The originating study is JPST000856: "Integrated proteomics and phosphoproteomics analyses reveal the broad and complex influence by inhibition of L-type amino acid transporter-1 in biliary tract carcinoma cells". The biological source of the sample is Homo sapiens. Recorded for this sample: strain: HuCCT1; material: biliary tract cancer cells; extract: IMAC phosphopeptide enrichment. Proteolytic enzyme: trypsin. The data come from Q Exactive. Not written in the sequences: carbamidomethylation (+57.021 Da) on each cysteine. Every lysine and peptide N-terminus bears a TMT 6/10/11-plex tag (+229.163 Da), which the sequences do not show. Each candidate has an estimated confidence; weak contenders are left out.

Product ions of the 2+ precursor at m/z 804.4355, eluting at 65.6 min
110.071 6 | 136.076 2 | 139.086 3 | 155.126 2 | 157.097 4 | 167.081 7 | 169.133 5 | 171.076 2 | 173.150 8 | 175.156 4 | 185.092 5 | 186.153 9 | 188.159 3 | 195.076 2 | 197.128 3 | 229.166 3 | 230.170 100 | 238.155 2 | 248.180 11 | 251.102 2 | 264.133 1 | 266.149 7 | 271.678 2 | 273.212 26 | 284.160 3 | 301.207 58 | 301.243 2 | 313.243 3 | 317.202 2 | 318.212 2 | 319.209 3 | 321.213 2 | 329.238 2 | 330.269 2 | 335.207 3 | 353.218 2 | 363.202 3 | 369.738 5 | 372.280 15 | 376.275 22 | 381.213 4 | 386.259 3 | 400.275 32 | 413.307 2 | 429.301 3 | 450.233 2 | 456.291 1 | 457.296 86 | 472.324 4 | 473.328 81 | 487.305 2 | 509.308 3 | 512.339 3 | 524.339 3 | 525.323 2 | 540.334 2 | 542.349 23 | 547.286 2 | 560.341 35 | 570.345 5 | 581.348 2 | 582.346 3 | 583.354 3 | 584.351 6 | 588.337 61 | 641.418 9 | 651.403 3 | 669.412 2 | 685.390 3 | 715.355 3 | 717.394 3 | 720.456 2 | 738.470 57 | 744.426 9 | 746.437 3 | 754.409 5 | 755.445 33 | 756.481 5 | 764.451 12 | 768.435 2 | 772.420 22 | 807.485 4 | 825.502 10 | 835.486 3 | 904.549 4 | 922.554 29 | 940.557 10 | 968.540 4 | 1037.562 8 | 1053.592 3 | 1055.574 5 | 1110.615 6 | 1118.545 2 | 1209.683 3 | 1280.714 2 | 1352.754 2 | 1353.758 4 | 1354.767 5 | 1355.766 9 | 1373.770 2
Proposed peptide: AVGMPSPVS[+79.9663]PK (confidence 0.99)
PTMs: phosphorylation on S9; Elemental formula: C63[13C]8H121N14[15N]2O21PS; Precursor error: +0.3 ppm; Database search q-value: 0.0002; Protein match: AF4/FMR2 family member 4 (AFF4, Q9UHB7); Position in protein: 1050-1060; Species: Homo sapiens; Neutral mass: 1606.856 Da
What each peak is: 376.275 [y(1)], 473.328 [y(2)], 301.207 [b(1)], 400.275 [b(2)], 457.296 [b(3)], 588.337 [b(4)], 685.390 [b(5)], 772.420 [b(6)], 968.540 [b(8)], 542.349 [y(3)-98], 641.418 [y(4)-98], 738.470 [y(5)-98], 369.738 [y(5)-98^2+], 825.502 [y(6)-98], 922.554 [y(7)-98], 1053.592 [y(8)-98], 1110.615 [y(9)-98], 1209.683 [y(10)-98], 754.409 [b(6)-18], 1037.562 [b(9)-98], 273.212 [a(1)], 372.280 [a(2)], 429.301 [a(3)], 560.341 [a(4)], 744.426 [a(6)], 755.445 [p-98^2+], 157.097 [int. VG], 167.081 [int. PS-18], 169.133 [int. PV-28], 185.092 [int. PS], 197.128 [int. PV], 266.149 [int. SPV-18], 284.160 [int. SPV], 381.213 [int. PSPV], 230.170 [intact tag]